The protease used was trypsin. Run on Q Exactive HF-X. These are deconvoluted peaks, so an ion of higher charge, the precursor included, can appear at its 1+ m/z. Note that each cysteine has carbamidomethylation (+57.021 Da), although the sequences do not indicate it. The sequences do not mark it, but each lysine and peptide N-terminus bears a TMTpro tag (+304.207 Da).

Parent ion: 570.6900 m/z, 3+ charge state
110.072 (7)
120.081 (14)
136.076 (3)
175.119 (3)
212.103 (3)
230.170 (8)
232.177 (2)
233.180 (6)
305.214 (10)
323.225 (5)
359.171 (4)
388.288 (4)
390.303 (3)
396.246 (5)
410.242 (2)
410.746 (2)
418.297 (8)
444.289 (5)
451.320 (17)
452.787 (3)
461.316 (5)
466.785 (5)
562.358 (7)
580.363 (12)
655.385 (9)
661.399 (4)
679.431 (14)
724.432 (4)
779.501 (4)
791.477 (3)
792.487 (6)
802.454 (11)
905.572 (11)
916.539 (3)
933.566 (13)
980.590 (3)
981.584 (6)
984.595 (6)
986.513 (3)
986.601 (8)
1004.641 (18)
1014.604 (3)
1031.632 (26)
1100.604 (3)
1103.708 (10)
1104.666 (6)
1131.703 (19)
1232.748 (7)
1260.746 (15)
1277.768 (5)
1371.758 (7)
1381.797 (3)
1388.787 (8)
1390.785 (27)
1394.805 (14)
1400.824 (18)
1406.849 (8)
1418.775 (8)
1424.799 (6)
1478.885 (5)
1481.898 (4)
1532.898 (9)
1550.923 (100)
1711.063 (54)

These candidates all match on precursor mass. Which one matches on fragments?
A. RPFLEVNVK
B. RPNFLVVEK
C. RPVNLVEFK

(B)

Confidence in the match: 99%
Peak identities:
  120.081 immonium F
  305.214 whole tag
  410.242 b_4 2+
  410.746 b_4 2+ isotope
  451.320 y_1
  461.316 b_1
  466.785 b_5 2+
  562.358 y_2-H2O
  580.363 y_2
  655.385 b_3-NH3
  679.431 y_3
  802.454 b_4-NH3
  1014.604 b_6-NH3
  1031.632 b_6